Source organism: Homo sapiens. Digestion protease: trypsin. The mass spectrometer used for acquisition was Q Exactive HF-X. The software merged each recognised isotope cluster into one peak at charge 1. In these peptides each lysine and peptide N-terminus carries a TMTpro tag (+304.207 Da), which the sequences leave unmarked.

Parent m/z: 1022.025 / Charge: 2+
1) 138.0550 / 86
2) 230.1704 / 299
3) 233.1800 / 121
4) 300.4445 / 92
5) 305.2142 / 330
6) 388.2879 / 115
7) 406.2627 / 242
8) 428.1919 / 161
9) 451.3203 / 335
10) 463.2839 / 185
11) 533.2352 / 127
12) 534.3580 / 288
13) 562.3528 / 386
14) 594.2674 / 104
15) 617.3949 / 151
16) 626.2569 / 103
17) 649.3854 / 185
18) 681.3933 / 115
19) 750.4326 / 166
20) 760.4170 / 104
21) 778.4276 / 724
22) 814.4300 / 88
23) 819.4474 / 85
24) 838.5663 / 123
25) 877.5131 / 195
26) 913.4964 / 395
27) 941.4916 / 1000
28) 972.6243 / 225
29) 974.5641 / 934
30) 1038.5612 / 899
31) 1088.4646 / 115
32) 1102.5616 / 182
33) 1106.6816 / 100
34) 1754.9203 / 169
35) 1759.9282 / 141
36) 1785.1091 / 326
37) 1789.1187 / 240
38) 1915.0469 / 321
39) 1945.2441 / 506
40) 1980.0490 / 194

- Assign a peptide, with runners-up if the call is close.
  TGVSEYPPYM[Oxidation]M[Oxidation]K (prob. 99%)

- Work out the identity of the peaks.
  305.2142 (intact tag), 406.2627 (b1), 451.3203 (y1), 463.2839 (b2), 534.3580 (a3), 562.3528 (b3), 649.3854 (b4), 681.3933 (y3-CH4SO), 750.4326 (a5), 760.4170 (b5-H2O), 778.4276 (b5), 913.4964 (a6), 941.4916 (b6), 1038.5612 (y6-CH4SO), 1102.5616 (y6)

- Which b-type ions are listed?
  b1, b2, b3, b4, b5 and b6.